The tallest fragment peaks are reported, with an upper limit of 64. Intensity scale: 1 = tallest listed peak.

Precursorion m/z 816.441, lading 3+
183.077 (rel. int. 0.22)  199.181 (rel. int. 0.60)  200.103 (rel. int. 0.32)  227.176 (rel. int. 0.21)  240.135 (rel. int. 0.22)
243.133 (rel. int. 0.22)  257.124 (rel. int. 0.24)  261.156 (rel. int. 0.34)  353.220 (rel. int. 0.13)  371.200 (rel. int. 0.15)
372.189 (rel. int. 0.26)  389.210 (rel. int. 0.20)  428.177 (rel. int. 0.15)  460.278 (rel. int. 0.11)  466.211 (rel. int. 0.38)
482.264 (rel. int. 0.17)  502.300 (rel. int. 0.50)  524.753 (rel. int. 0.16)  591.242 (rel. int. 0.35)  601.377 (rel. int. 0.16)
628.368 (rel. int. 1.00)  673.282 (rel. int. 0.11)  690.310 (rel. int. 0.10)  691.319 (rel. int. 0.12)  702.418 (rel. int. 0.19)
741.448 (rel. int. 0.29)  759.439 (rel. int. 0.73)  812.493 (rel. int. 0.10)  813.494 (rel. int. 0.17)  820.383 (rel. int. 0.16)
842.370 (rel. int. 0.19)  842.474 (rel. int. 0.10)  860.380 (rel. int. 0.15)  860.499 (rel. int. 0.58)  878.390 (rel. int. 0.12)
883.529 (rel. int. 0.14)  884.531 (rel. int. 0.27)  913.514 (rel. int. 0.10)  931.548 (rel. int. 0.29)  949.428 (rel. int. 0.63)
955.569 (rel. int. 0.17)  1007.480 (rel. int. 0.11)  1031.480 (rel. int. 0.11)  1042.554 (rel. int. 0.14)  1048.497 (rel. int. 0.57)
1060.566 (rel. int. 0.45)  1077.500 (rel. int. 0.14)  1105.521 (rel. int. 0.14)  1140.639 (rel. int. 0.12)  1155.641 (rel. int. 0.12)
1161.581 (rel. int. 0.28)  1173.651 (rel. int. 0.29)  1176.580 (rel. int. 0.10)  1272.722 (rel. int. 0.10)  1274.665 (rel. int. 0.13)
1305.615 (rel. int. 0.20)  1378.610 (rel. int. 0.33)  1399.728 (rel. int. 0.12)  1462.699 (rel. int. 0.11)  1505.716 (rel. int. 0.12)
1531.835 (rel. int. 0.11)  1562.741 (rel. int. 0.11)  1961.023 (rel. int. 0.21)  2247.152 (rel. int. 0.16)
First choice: LIPSENYVSTAVLEATGTVLQNK
Reliability: almost certain, 99%
Other contenders: none close
Molecular formula: C108H179N27O37
Calculated monoisotopic mass: 2446.2955 Da
Matched intensity: 33%
Bond coverage: 9 of 22
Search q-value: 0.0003
Protein match: Serine hydroxymethyltransferase (glyA3, A0ABY3YZP1)
Residues: 34-56
Taxon: Streptomyces rimosus
Observed mass: 2446.301 Da
Peak assignments:
ion	m/z
a2	199.181
b2	227.176
y2	261.156
y3-NH3	372.189
internal PSEN	428.177
y4	502.300
internal PSENY	591.242
internal PSENYV	690.310
y6	702.418
y7	759.439
y8-H2O	842.474
y9-H2O	913.514
y10-H2O	1042.554
y10	1060.566
y11-H2O	1155.641
y11	1173.651
y12	1272.722
b12	1274.665
y15	1531.835

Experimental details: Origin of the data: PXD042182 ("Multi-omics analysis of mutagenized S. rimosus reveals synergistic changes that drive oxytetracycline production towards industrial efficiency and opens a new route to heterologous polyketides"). Species sampled: Streptomyces rimosus subsp. rimosus. Recorded for this sample: material: cells. Digestion enzyme: trypsin. The instrument in this experiment was Q Exactive HF. Note that fragments of known charge are reported as if singly charged.